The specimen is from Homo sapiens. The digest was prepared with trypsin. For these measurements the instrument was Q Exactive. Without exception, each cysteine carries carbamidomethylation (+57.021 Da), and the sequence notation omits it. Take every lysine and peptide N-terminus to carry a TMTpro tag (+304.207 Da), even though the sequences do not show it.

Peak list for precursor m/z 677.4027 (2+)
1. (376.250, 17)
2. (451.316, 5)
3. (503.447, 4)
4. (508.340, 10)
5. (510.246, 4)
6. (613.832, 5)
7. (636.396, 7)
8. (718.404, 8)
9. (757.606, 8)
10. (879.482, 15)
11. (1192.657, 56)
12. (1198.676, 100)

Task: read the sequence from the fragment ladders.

Precursor: m/z 677.4027; charge: 2+; neutral mass: 1352.791 Da.

Beginning at water plus a proton (19.018), read the y ions from the C-terminus:
y1 451.316: +432.298 = K(+304.21)
y2 508.340: +57.024 = G
y3 636.396: +128.056 = Q
y5 879.482: +243.086 = a gap (could be D + Q, or E + N, or G + W, in either order)
From the final y ion to the full peptide (MH+): 474.32 = a gap (could be A + V, or G + L/I, after taking off the terminal +304.21, in either order)

b series, N-terminal residue first, counted from a proton (1.007):
b1 376.250: +375.243 = A with the terminal +304.21
b(n) 718.404: +342.154 = a gap (residues unknown)
Remaining mass between the last b ion and MH+ - H2O: 617.38 = a gap (residues unknown)

Given the precursor mass, the b ion at 376.250 and the y ion at 879.482 break bonds that are 99.07 apart: V

Result: AV[243.086 Da]QGK, incomplete where a mass is shown.

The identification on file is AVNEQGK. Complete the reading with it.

243.086 Da is NE, whose residues add up to 243.086.
Total: 1352.791 Da calculated, 1352.791 Da from the precursor.

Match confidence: 0.99
Assigned peaks: [(376.250, "b1"), (451.316, "y1"), (508.340, "y2"), (636.396, "y3"), (718.404, "b4"), (879.482, "y5")]